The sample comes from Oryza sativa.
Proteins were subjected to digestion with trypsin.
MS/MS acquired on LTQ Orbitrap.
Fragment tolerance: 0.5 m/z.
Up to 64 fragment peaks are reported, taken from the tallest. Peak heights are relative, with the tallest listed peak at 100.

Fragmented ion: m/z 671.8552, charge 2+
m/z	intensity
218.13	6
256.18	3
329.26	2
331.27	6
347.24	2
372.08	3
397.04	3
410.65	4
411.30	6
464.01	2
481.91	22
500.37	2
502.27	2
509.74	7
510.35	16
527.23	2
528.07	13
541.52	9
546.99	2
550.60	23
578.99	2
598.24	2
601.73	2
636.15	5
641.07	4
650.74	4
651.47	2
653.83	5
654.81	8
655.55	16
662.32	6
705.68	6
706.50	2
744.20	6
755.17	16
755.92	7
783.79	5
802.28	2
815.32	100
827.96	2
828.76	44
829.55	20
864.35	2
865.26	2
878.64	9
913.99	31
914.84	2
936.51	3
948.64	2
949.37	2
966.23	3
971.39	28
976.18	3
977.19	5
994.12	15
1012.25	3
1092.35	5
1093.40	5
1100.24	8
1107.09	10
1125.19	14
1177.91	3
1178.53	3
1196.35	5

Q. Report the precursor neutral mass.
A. 1341.696 Da, which is the difference m/z − 1.00728 multiplied by 2.

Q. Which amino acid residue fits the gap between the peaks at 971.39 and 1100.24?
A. The step is 128.85; glutamate (E) has residue mass 129.04 and matches it.

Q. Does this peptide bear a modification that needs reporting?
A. Yes, list carbamidomethylation on C6.

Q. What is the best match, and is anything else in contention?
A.
1) ELEGVC(cam)NPIIAK 0.99

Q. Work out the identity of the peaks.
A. 218.13 [y2], 331.27 [y3], 655.55 [y6], 815.32 [y7], 971.39 [y9], 1100.24 [y10], 550.60 [y10^2], 372.08 [b3], 528.07 [b5], 802.28 [b7], 1012.25 [b9], 510.35 [b5-H2O], 1178.53 [b11-H2O], 541.52 [y5 or y10-H2O^2]

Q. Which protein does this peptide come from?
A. Os03g0276500 protein (Os03g0276500, A3AGK4), residues 604 to 615.